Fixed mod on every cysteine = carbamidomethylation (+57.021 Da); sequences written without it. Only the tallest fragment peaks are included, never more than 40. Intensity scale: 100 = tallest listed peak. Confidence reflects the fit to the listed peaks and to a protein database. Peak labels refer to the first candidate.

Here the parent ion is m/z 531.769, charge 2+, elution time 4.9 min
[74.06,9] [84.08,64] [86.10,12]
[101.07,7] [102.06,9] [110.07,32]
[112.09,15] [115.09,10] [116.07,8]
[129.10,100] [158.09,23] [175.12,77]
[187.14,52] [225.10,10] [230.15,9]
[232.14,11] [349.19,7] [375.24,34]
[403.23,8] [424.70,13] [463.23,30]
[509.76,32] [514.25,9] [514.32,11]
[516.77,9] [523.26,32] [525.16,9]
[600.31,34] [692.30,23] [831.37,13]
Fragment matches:
- y1, 175.12
- a2, 187.14
- b5, 600.31
- p-17^2+, 523.26
- y4, 463.23
- y1-17, 158.09
- y6, 692.30
- R-17 immonium, 112.09
- y7-17, 831.37
- y7^2+, 424.70
- L/I immonium, 86.10
- a1, 74.06
- y3, 349.19
Rank 1: TLRNDNSSR
ID confidence: 99%
Alternative assignments: -
Formula: C40H71N17O17
Calculated mass: 1061.5214 Da
Intensity explained: 48%
Backbone bonds with an ion: 5 of 8

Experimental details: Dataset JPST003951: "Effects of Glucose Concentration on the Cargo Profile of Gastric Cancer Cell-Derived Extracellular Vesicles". The analysed material came from Mus musculus. The sample: strain: GAN-KP gastric cancer cells; material: extracellular vesicles from conditioned medium. Proteins were subjected to digestion with trypsin. Data acquired on Q Exactive.